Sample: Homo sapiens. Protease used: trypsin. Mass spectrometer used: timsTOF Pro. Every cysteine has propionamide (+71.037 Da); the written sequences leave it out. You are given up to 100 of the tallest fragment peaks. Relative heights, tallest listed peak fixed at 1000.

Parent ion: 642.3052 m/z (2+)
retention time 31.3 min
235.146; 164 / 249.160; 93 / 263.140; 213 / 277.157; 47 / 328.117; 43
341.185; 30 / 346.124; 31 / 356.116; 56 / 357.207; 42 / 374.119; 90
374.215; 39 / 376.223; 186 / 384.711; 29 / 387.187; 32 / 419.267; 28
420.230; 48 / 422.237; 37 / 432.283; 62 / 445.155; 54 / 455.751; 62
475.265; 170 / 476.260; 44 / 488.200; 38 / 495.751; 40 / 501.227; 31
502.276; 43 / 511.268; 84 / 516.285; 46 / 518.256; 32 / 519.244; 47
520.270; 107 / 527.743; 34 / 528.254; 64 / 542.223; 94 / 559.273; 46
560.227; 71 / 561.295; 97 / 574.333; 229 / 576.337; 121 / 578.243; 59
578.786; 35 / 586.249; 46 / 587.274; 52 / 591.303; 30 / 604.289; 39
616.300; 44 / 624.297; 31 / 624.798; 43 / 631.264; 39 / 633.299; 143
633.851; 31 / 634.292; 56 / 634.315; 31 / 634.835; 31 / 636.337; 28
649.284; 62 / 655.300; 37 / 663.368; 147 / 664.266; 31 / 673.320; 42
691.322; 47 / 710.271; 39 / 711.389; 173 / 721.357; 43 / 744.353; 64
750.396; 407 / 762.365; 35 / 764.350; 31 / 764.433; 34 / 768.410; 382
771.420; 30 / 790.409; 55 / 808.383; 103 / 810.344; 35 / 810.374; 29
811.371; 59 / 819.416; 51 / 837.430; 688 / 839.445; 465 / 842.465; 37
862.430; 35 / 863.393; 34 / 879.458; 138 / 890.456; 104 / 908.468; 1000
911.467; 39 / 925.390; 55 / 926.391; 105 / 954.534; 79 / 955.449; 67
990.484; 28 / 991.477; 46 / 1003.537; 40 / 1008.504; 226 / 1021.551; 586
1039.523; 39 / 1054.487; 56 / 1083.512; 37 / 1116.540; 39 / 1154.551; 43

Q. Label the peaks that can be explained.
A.
mz,ion
374.215,y3
475.265,y4
574.333,y5
711.389,y6
768.410,y7
384.711,y7++
839.445,y8
420.230,y8++
455.751,y9++
1039.523,y10
520.270,y10++
1154.551,y11
374.119,b3
445.155,b4
710.271,b7
750.396,y7-H2O
511.268,y10-H2O++
356.116,b3-H2O
346.124,a3
633.299,parent-H2O++

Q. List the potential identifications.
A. EDEAAGHVTQAR
Posterior probability: 99%
Other possibilities: none in contention

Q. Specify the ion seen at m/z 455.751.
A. The identity of the m/z 455.751 peak is y9++: the last 9 residues (AAGHVTQAR), charge 2+.

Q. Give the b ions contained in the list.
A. b3, b4 and b7.

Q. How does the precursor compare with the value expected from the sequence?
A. The expected m/z is 642.3024, making the error +4.4 ppm.